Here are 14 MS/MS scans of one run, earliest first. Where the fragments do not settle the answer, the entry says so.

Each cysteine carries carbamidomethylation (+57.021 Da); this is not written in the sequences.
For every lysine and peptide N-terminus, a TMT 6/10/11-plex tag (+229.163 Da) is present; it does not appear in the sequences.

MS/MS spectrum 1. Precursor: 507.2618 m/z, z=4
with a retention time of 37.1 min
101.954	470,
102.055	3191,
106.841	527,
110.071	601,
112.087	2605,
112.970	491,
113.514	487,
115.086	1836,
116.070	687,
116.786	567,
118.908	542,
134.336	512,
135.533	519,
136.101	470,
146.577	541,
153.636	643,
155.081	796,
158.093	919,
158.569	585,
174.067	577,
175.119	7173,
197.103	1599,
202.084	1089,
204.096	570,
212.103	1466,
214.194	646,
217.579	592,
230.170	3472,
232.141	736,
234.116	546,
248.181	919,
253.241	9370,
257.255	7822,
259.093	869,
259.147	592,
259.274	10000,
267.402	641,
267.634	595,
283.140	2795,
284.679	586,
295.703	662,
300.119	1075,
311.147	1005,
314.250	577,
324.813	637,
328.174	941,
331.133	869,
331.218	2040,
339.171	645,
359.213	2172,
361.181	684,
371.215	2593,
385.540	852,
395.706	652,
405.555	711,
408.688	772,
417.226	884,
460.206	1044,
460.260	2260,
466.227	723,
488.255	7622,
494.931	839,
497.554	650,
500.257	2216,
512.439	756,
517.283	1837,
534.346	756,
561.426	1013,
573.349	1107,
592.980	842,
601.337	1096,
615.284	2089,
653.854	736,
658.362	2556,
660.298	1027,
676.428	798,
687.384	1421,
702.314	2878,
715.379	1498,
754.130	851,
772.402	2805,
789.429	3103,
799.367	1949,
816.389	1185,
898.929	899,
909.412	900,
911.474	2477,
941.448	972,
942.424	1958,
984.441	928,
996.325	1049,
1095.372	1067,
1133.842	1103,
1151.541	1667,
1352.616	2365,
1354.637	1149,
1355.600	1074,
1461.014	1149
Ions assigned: [(102.055, "Imm-E"), (112.087, "Imm-R-NH3"), (158.093, "y1-NH3"), (175.119, "y1"), (212.103, "int. PGG"), (230.170, "cleaved tag"), (259.147, "y4++"), (283.140, "int. PGGA"), (300.119, "int. PSD"), (328.174, "int. GGGR"), (331.218, "y2"), (359.213, "b1"), (371.215, "y3-NH3"), (460.260, "a2"), (488.255, "b2"), (500.257, "y4-NH3"), (517.283, "y4"), (573.349, "a3"), (601.337, "b3"), (615.284, "y5-NH3"), (658.362, "b4"), (687.384, "a5"), (702.314, "y6-NH3"), (715.379, "b5"), (772.402, "b6"), (799.367, "y7-NH3"), (816.389, "y7"), (911.474, "b7-NH3"), (984.441, "y10-NH3")]
Possible sequences:
1) EELGGGRPGGAPSDEGRR	99%
Modified residues: only the fixed ones
Molecular formula: C79[13C]4H137N28[15N]O30
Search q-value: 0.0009
Organism: Mytilus galloprovincialis

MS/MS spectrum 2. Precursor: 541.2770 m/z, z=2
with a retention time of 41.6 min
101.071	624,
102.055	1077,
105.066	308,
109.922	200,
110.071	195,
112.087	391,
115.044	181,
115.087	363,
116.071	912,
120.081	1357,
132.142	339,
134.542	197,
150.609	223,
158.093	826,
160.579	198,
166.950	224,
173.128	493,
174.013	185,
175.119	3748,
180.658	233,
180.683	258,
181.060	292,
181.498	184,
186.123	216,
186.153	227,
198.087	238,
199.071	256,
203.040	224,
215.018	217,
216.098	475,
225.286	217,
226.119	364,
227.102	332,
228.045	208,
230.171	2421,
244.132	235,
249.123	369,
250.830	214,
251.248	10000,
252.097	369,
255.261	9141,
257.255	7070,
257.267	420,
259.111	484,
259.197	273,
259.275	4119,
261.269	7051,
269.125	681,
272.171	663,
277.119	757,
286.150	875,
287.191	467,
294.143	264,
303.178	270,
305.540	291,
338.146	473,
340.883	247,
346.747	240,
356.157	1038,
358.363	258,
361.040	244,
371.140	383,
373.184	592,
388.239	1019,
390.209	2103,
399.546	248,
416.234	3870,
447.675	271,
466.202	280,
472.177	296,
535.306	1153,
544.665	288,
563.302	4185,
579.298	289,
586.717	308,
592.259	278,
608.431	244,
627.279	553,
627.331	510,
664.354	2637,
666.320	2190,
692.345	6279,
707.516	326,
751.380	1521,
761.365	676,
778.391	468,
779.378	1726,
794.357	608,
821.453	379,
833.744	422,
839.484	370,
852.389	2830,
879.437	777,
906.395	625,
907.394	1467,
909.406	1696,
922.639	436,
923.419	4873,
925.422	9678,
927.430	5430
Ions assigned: [(101.071, "Imm-Q"), (102.055, "Imm-E"), (112.087, "Imm-R-NH3"), (120.081, "Imm-F"), (158.093, "y1-NH3"), (175.119, "y1"), (230.171, "cleaved tag"), (259.197, "a1"), (286.150, "y2-NH3"), (287.191, "b1"), (303.178, "y2"), (373.184, "y3-NH3"), (388.239, "a2"), (390.209, "y3"), (416.234, "b2"), (535.306, "a3"), (563.302, "b3"), (664.354, "a4"), (666.320, "y5"), (692.345, "b4"), (751.380, "a5"), (761.365, "b5-H2O"), (779.378, "b5")]
Possible sequences:
1) GEFESQR	95%
Modified residues: only the fixed ones
Molecular formula: C43[13C]4H73N12[15N]O16
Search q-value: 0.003
Organism: Mytilus galloprovincialis

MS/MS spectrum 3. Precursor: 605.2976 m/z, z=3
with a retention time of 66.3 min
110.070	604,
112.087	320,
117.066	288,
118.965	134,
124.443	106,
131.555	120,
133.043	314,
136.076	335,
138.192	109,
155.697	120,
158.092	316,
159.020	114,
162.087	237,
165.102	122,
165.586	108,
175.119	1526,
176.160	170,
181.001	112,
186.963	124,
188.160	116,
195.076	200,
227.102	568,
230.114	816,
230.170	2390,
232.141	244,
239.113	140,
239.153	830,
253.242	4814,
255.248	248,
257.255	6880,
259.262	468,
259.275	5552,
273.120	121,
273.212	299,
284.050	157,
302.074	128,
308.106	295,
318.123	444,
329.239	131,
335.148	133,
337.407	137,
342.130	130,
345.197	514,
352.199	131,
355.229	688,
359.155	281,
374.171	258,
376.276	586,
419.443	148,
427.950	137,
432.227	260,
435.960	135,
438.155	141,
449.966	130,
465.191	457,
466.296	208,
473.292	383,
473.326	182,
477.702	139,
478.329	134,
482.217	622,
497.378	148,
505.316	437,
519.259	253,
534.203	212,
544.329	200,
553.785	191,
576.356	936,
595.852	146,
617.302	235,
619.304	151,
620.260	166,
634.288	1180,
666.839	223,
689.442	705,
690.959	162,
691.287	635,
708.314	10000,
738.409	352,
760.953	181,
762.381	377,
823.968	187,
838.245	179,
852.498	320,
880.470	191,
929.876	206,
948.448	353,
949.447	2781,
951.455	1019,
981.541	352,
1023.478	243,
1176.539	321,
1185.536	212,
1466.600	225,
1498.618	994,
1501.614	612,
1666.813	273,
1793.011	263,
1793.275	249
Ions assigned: [(112.087, "Imm-R-NH3"), (133.043, "Imm-C(cam)"), (158.092, "y1-NH3"), (175.119, "y1"), (230.170, "cleaved tag"), (318.123, "y2-NH3"), (335.148, "y2"), (342.130, "int. DPE"), (345.197, "b1"), (374.171, "int. PEF"), (432.227, "b2"), (465.191, "y3-NH3"), (482.217, "y3"), (519.259, "b3"), (534.203, "int. PEFC"), (553.785, "b6++"), (634.288, "b4"), (666.839, "b8++"), (691.287, "y5-NH3"), (708.314, "y5")]
Possible sequences:
1) DSSDKDPEFCR	99%
Modified residues: only the fixed ones
Molecular formula: C70[13C]8H122N18[15N]2O27S
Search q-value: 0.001

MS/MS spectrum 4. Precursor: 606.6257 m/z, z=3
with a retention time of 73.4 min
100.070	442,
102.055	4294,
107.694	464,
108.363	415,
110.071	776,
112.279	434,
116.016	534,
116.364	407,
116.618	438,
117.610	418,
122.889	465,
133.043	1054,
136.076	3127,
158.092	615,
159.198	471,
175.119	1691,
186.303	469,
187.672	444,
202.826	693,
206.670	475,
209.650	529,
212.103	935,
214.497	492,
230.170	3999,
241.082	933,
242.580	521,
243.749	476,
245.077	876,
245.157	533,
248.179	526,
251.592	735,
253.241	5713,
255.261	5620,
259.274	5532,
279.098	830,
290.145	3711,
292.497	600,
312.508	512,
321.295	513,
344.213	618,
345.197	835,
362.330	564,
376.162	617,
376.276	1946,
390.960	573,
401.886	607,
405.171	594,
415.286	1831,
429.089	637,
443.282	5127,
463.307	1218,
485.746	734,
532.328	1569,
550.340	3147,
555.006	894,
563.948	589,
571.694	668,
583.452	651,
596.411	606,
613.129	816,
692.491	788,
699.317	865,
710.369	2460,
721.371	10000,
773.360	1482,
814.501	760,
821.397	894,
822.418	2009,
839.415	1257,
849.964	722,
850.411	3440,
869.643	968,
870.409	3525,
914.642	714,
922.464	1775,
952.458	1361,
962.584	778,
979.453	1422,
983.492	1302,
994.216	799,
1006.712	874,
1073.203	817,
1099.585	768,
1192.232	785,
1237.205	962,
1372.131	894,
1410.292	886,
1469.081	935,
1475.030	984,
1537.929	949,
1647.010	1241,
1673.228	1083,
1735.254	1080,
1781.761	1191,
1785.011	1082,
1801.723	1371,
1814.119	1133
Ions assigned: [(102.055, "Imm-E"), (133.043, "Imm-C(cam)"), (136.076, "Imm-Y"), (230.170, "cleaved tag"), (344.213, "b2"), (376.276, "y1"), (415.286, "a3"), (443.282, "b3"), (463.307, "y2"), (532.328, "y3-H2O"), (550.340, "y3"), (710.369, "y4"), (721.371, "b5"), (821.397, "y5-H2O"), (822.418, "a6"), (839.415, "y5"), (850.411, "b6"), (979.453, "b7")]
Possible sequences:
1) GGVYDEEECSSK	99%
Modified residues: only the fixed ones
Molecular formula: C70[13C]8H122N16[15N]2O29S
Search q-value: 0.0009
Organism: Mytilus galloprovincialis

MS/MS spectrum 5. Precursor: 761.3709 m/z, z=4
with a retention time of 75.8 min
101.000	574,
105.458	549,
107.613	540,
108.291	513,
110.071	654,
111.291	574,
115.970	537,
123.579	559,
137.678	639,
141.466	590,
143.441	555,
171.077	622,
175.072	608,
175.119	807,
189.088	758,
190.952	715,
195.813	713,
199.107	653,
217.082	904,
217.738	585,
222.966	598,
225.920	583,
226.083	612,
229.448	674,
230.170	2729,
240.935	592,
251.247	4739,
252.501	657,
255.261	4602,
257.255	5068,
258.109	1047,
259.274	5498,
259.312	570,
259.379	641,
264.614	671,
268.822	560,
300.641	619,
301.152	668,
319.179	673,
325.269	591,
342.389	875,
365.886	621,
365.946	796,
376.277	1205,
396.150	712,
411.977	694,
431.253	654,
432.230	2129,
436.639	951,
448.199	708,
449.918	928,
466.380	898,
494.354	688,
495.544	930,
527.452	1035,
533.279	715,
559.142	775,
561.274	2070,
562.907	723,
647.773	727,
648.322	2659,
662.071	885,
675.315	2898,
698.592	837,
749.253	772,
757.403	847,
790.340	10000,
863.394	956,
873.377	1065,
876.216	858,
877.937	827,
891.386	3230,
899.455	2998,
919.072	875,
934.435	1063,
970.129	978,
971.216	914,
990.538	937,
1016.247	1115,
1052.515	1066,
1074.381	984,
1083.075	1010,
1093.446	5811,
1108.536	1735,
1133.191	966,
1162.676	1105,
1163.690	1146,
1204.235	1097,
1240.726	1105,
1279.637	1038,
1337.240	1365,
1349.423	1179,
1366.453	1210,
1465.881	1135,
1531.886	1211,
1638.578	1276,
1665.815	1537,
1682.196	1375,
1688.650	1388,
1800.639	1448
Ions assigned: [(230.170, "cleaved tag"), (376.277, "y1"), (432.230, "b2"), (533.279, "a3"), (561.274, "b3"), (675.315, "b4"), (790.340, "b5"), (863.394, "a6"), (873.377, "b6-H2O"), (891.386, "b6"), (1093.446, "b8"), (1162.676, "y6")]
Possible sequences:
1) SDENDTSDQSGADSEIDEQGKK	90%
Modified residues: only the fixed ones
Molecular formula: C114[13C]12H203N30[15N]3O53
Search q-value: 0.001
Organism: Mytilus galloprovincialis

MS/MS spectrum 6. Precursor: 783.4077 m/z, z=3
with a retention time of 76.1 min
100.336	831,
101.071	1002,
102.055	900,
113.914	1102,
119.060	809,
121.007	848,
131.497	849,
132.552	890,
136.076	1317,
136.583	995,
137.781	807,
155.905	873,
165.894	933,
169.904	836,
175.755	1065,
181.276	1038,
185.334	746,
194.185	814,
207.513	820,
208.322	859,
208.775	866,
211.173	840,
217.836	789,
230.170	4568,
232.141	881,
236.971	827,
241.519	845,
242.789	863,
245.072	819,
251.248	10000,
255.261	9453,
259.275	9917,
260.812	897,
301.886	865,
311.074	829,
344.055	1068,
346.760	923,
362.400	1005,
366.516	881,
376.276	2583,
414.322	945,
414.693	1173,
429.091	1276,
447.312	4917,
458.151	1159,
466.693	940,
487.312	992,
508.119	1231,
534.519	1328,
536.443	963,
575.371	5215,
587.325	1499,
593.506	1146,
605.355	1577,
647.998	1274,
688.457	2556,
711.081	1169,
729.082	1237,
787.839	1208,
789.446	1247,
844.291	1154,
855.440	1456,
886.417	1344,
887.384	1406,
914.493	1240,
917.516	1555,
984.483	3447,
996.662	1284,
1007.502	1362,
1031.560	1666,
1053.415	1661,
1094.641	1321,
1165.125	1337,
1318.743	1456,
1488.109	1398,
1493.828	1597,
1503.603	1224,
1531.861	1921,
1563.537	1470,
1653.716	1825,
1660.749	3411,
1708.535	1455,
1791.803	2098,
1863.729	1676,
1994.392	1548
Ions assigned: [(101.071, "Imm-Q"), (102.055, "Imm-E"), (230.170, "cleaved tag"), (376.276, "y1"), (447.312, "y2"), (575.371, "y3"), (587.325, "b3"), (688.457, "y4"), (855.440, "b5-NH3"), (917.516, "y6"), (984.483, "b6-NH3"), (1031.560, "y8"), (1660.749, "b13")]
Possible sequences:
1) ELDREETSQGGNDLQAK	90%
Modified residues: only the fixed ones
Molecular formula: C91[13C]8H164N26[15N]2O37
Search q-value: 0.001

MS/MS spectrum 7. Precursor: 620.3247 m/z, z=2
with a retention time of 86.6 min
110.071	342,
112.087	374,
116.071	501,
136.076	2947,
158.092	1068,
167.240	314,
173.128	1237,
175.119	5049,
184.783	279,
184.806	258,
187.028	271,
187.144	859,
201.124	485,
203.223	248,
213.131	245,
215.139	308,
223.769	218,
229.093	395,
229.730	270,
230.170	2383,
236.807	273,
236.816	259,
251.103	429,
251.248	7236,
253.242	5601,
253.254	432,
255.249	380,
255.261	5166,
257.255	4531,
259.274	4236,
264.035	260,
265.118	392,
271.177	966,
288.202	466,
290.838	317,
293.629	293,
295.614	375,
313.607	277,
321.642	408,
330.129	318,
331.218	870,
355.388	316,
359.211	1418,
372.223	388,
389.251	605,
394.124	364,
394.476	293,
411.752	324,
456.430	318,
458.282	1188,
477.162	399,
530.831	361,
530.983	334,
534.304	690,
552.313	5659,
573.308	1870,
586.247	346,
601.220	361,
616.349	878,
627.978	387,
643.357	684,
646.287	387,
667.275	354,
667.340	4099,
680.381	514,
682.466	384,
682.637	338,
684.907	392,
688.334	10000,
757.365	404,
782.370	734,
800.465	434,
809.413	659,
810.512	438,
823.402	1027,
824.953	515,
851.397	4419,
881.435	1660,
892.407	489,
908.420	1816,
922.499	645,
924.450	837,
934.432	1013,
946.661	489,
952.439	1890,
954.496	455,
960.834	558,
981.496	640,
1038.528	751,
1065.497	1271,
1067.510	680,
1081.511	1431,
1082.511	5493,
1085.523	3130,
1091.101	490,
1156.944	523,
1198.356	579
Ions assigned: [(112.087, "Imm-R-NH3"), (136.076, "Imm-Y"), (158.092, "y1-NH3"), (175.119, "y1"), (230.170, "cleaved tag"), (271.177, "y2-NH3"), (288.202, "y2"), (330.129, "int. VDD"), (331.218, "a1"), (359.211, "b1"), (372.223, "y3-NH3"), (389.251, "y3"), (394.124, "int. DDY"), (458.282, "b2"), (534.304, "y4-H2O"), (552.313, "y4"), (573.308, "b3"), (667.340, "y5"), (688.334, "b4"), (782.370, "y6"), (823.402, "a5"), (851.397, "b5"), (881.435, "y7"), (924.450, "a6"), (934.432, "b6-H2O"), (952.439, "b6")]
Possible sequences:
1) EVDDYTIR	99%
Modified residues: only the fixed ones
Molecular formula: C51[13C]4H87N12[15N]O19
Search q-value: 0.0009
Organism: Mytilus galloprovincialis

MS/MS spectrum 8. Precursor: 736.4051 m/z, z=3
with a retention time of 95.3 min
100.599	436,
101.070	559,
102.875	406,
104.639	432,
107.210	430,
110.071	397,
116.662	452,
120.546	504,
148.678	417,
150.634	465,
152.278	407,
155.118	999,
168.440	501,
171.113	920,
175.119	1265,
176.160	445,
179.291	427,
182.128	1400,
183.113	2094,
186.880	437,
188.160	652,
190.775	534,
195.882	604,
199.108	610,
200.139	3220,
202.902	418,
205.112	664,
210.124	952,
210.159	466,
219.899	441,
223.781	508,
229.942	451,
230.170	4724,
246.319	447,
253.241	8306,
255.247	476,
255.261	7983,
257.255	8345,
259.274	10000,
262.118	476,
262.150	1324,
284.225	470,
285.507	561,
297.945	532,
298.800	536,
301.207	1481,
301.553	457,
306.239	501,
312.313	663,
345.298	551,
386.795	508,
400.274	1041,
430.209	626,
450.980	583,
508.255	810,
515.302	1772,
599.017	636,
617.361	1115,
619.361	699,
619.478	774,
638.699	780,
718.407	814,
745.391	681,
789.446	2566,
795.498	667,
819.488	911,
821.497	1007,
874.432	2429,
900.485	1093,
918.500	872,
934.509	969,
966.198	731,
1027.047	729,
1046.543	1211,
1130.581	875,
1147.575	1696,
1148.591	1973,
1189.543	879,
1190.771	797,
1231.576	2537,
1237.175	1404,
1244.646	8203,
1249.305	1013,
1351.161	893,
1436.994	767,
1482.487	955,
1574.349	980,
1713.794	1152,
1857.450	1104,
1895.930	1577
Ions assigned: [(230.170, "cleaved tag"), (301.207, "b1"), (400.274, "b2"), (515.302, "b3"), (619.361, "y4"), (745.391, "b5"), (874.432, "b6"), (1231.576, "b9")]
Possible sequences:
1) AVDETEIEDKGGEK	90%
Modified residues: only the fixed ones
Molecular formula: C86[13C]12H162N19[15N]3O34
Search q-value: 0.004
Organism: Mytilus galloprovincialis

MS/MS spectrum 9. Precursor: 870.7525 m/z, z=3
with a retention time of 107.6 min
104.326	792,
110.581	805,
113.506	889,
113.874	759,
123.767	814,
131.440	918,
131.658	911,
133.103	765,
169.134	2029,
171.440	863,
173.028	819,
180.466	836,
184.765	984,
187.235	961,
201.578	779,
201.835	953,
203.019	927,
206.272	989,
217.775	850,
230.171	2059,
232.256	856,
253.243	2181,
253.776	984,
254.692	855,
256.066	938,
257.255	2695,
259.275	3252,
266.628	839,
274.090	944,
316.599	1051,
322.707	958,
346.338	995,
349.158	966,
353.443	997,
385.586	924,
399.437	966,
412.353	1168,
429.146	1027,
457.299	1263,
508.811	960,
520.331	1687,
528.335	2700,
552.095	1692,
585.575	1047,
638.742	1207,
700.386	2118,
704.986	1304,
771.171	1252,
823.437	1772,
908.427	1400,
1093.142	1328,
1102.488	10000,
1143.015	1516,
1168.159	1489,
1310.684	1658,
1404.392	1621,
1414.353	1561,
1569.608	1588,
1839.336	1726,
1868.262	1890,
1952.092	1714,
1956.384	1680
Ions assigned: [(230.171, "cleaved tag"), (457.299, "b2"), (520.331, "y3"), (528.335, "b3"), (700.386, "b5"), (823.437, "y6"), (1102.488, "b9")]
Possible sequences:
1) QVAGDDDDGPVSSSLDSTDSGK	90%
Modified residues: only the fixed ones
Molecular formula: C100[13C]8H174N26[15N]2O46
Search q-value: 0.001
Organism: Mytilus galloprovincialis

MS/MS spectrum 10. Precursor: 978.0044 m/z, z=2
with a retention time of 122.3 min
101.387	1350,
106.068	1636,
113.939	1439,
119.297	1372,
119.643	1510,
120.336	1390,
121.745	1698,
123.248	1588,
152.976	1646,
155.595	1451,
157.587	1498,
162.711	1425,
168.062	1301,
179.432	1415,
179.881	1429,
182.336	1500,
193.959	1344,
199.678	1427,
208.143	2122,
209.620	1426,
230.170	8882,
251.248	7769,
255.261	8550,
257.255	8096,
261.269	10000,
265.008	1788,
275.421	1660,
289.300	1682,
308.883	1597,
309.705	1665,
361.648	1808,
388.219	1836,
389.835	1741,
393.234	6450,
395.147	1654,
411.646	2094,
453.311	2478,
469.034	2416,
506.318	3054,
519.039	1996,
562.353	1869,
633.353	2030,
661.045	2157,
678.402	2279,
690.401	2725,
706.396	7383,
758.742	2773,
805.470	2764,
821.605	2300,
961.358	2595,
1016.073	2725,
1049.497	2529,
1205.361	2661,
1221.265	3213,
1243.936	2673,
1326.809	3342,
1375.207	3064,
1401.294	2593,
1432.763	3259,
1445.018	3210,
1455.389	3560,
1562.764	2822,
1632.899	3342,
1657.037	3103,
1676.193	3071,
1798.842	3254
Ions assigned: [(230.170, "cleaved tag"), (393.234, "b1"), (506.318, "b2"), (678.402, "a4"), (690.401, "y5"), (706.396, "b4"), (805.470, "b5"), (1049.497, "y8"), (1562.764, "y13")]
Possible sequences:
1) YLAEVTDEDGAEGK	90%
Modified residues: only the fixed ones
Molecular formula: C79[13C]8H137N17[15N]2O31
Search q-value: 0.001
Organism: Mytilus galloprovincialis

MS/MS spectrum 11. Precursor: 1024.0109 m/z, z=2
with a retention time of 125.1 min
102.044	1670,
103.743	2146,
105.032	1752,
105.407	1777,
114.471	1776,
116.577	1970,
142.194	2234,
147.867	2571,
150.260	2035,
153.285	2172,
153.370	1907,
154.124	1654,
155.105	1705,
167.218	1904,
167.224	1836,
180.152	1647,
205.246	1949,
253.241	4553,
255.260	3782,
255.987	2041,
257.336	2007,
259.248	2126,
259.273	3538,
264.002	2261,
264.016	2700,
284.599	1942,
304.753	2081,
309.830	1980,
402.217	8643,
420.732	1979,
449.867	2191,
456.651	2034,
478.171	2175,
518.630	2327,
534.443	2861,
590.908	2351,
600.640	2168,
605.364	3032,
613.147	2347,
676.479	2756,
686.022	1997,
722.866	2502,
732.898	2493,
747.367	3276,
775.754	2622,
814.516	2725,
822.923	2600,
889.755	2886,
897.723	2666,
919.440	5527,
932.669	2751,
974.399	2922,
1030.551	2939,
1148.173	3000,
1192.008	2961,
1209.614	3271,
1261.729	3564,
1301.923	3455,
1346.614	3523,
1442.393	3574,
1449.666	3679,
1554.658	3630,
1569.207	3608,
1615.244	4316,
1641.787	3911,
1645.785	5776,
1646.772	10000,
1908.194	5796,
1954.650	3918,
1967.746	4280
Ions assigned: [(402.217, "b2"), (919.440, "y8"), (1449.666, "y14"), (1645.785, "y16")]
Possible sequences:
1) GDPVGGSLTDTANEIESR	60%

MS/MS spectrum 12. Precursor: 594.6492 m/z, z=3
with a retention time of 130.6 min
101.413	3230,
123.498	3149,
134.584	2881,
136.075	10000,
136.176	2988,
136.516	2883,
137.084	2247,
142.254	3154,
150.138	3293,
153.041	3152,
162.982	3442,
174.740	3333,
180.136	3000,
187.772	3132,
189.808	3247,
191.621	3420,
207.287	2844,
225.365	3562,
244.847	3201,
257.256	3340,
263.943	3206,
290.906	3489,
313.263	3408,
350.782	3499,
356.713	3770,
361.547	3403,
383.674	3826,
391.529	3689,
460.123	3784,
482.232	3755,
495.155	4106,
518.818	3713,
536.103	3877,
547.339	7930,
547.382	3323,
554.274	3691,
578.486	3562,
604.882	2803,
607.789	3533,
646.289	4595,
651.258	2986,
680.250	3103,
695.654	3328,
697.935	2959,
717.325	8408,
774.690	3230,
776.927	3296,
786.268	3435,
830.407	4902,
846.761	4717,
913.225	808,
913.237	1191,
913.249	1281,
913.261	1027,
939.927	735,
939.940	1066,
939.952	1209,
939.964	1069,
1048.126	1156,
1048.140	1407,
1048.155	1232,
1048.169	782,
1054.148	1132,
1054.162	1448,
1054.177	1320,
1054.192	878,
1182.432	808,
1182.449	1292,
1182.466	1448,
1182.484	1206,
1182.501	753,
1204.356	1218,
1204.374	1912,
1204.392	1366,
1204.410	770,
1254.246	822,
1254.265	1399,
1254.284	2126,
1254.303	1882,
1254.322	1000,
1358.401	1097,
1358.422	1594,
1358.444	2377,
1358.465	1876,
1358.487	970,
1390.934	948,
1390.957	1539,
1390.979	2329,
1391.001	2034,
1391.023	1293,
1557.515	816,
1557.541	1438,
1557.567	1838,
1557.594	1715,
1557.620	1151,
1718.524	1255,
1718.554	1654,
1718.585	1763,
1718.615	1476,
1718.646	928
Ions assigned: [(136.075, "Imm-Y"), (547.339, "y3"), (646.289, "b4"), (717.325, "b5"), (830.407, "b6")]
Possible sequences:
1) DADDAIYELNGK	90%
Modified residues: only the fixed ones
Molecular formula: C72[13C]8H126N16[15N]2O27
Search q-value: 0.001

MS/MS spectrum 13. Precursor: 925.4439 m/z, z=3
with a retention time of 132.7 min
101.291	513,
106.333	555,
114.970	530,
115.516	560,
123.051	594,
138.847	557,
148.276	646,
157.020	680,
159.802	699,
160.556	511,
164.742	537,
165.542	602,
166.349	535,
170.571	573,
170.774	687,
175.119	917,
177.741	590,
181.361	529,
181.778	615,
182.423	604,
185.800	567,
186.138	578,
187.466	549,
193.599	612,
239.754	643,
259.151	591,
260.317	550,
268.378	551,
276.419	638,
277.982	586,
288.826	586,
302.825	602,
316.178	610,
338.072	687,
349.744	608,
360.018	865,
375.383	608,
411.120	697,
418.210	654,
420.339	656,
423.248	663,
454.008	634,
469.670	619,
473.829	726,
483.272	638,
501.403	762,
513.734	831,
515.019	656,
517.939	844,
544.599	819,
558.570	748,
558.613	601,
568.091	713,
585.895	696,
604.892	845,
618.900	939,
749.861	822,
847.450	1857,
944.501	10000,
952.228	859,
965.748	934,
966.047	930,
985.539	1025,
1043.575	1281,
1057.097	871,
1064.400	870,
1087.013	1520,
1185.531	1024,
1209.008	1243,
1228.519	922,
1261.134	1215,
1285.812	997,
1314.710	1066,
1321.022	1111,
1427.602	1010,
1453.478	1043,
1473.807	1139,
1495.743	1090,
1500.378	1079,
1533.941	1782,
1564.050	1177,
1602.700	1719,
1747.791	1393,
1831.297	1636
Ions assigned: [(175.119, "y1"), (847.450, "y7"), (944.501, "y8"), (1043.575, "y9"), (1602.700, "b12")]
Possible sequences:
1) RINDGLEDDDDDEVPTESLIER	60%

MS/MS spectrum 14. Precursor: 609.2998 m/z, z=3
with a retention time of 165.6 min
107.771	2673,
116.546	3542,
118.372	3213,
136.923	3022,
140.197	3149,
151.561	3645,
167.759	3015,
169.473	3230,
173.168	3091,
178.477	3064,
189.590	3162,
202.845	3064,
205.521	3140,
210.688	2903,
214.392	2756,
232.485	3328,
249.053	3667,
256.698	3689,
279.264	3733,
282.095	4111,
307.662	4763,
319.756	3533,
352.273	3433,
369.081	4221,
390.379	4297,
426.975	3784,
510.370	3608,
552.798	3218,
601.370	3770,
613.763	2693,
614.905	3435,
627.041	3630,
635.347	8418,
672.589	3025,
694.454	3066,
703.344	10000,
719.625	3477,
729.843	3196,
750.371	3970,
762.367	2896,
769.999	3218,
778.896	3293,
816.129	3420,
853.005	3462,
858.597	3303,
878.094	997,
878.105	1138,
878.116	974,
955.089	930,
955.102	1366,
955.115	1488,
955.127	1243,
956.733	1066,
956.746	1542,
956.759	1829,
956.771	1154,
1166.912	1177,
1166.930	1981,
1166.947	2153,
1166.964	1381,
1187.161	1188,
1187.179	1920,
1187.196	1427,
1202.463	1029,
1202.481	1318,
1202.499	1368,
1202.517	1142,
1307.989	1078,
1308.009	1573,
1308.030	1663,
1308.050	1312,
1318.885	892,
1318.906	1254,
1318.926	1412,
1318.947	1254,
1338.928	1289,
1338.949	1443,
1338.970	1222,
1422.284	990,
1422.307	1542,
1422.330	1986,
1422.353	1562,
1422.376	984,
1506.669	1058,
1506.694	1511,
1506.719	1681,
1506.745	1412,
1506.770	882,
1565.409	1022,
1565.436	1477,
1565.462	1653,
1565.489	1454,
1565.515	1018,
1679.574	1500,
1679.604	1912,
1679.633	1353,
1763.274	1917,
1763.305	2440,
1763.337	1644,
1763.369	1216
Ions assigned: [(635.347, "y5"), (703.344, "b5"), (750.371, "y6")]
Possible sequences:
1) VSGDDMEIDAFELR	60%

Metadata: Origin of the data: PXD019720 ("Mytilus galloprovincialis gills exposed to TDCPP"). The sample was sourced from Mytilus galloprovincialis. Sample conditions: run type: fraction series; material: gills; mixed conditions: control, solvent control (acetone) and TDCPP 10 µg/L at 7 and 28 days; extract: high pH reversed-phase peptide fraction; fraction: fraction 1. The digest was prepared with trypsin. Acquisition was done on LTQ Orbitrap Elite.